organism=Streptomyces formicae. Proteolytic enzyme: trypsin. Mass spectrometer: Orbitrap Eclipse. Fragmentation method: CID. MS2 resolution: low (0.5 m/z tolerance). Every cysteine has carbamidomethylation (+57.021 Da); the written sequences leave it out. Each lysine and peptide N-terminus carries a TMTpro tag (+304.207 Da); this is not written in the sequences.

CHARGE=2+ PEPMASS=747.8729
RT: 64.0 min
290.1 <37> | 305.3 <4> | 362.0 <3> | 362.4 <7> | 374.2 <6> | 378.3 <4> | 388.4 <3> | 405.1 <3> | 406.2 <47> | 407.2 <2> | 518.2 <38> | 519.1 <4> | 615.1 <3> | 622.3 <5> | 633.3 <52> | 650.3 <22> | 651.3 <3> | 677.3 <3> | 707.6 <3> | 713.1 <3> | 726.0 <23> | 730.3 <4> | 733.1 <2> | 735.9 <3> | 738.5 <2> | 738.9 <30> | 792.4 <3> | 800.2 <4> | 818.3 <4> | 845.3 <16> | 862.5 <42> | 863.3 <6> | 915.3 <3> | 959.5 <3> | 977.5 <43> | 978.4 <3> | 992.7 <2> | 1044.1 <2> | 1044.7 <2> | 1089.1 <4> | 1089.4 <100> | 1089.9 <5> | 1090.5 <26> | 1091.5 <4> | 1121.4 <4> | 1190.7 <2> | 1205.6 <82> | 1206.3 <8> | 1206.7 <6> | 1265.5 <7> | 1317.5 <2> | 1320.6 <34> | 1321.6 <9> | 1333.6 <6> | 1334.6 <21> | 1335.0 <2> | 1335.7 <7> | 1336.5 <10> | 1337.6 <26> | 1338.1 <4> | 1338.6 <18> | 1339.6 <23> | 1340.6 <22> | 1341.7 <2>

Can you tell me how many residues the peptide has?
Its length is 10 residues.

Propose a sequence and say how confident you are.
{"TPFPDDLDDR": "near certain"}

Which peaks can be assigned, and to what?
y2 = 290.1; y3 = 405.1; y4 = 518.2; y5 = 633.3; y7 = 845.3; y9 = 1089.4; b1 = 406.2; b3 = 650.3; b5 = 862.5; b6 = 977.5; b8 = 1205.6; b9 = 1320.6; y5-H2O = 615.1; y6-H2O = 730.3; b6-H2O = 959.5; a1 = 378.3; a3 = 622.3; prec-H2O 2+ = 738.9; b1 iso1 = 407.2; y4 iso1 = 519.1; b3 iso1 = 651.3; b5 iso1 = 863.3; b6 iso1 = 978.4; b9 iso1 = 1321.6